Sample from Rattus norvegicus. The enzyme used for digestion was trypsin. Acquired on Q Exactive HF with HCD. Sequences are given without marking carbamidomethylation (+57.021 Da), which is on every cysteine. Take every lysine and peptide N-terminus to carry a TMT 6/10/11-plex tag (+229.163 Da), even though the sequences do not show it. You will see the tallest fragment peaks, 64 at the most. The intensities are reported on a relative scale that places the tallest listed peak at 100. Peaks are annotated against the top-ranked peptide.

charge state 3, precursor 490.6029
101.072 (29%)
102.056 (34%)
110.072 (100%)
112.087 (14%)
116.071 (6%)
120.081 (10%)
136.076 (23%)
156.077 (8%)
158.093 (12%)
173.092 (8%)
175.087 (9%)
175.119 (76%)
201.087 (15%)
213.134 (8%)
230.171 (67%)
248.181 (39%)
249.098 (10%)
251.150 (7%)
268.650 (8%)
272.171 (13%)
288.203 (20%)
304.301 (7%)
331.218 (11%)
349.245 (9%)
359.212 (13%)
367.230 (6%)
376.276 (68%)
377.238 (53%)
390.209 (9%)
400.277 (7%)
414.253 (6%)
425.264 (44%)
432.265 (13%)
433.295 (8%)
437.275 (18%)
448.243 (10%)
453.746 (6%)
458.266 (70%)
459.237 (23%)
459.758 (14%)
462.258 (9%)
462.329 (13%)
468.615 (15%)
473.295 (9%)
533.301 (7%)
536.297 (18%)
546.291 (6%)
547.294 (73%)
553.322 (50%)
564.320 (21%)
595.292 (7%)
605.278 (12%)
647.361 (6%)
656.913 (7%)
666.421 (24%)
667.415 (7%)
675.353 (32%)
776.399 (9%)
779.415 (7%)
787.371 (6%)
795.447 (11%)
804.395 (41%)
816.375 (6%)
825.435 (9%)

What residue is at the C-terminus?
R (arginine).

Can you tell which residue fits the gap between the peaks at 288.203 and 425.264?
The difference is 137.061, which corresponds to histidine (H), residue mass 137.059.

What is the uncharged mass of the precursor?
Mass (neutral) 1468.787 Da, computed as (m/z − 1.00728) × 3.

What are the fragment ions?
101.072 -> imm(Q), 102.056 -> imm(E), 110.072 -> imm(H), 112.087 -> imm(R-NH3), 158.093 -> y1-NH3, 175.119 -> y1, 213.134 -> y3 2+, 230.171 -> tag ion, 251.150 -> internal HI, 268.650 -> y4-NH3 2+, 288.203 -> y2, 331.218 -> b1, 414.253 -> b2-H2O, 425.264 -> y3, 432.265 -> b2, 453.746 -> y7-NH3 2+, 462.258 -> y7 2+, 536.297 -> y4-NH3, 547.294 -> b3, 553.322 -> y4, 647.361 -> a4, 675.353 -> b4, 776.399 -> a5, 787.371 -> b5-NH3, 795.447 -> y6, 804.395 -> b5

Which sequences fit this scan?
{"TTDQELQHIR": "firm"}

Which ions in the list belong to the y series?
y1, y2, y3, y4, y6 and y7.

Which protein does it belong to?
Eukaryotic translation initiation factor 6 (Eif6, Q3KRD8), residues 76 to 85.